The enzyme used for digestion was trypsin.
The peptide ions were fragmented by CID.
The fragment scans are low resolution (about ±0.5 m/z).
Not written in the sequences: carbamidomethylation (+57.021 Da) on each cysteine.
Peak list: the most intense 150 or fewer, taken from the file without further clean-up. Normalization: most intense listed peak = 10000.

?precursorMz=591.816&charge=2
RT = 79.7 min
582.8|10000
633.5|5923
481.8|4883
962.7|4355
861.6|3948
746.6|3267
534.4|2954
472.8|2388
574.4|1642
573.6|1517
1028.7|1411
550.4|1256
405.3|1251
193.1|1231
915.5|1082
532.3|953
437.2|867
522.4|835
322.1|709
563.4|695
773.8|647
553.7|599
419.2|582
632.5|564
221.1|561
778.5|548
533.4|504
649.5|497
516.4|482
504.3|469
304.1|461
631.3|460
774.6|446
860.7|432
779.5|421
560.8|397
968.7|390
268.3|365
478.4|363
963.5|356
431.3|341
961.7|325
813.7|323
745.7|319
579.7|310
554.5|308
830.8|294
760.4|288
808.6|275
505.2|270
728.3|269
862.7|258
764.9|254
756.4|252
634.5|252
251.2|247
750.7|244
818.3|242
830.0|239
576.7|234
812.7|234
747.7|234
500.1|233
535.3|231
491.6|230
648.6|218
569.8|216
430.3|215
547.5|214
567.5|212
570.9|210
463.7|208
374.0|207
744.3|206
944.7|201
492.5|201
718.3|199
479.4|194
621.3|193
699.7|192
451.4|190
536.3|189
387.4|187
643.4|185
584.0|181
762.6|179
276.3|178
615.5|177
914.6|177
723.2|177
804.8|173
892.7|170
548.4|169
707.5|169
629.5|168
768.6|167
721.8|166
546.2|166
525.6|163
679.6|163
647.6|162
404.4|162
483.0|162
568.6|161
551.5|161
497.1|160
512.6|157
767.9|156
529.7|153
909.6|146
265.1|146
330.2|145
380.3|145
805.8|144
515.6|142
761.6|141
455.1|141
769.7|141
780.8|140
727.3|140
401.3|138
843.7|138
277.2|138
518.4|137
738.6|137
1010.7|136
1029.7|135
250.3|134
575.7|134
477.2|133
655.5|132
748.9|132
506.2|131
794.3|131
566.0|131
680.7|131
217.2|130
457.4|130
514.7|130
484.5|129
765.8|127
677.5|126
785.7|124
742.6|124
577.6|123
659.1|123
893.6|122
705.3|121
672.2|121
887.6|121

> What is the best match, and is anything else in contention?
1) GYTDIVEHLK(+8.01) (near certain, 99%)

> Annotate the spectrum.
a2 = 193.1, b2 = 221.1, y2 = 268.3, y3 = 405.3, b4-H2O = 419.2, b4 = 437.2, y8-H2O^2 = 472.8, y8^2 = 481.8, y4-H2O = 516.4, a5 = 522.4, b5-H2O = 532.3, y4 = 534.4, y4+i = 535.3, b5 = 550.4, b5+i = 551.5, precursor-H2O^2 = 582.8, b6-H2O = 631.3, y5 = 633.5, y5+i = 634.5, b6 = 649.5, y6 = 746.6, y6+i = 747.7, b7-H2O = 760.4, b7-H2O+i = 761.6, b7 = 778.5, y7 = 861.6, y7+i = 862.7, b8 = 915.5, y8-H2O = 944.7, y8 = 962.7, y8+i = 963.5, b9 = 1028.7, b9+i = 1029.7

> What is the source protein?
UDP-N-acetylglucosamine 1-carboxyvinyltransferase 2 (murA2, P65456), residues 399 to 408.

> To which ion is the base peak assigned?
The ion precursor-H2O^2 gives the peak at m/z 582.8; it corresponds to the whole peptide after loss of water.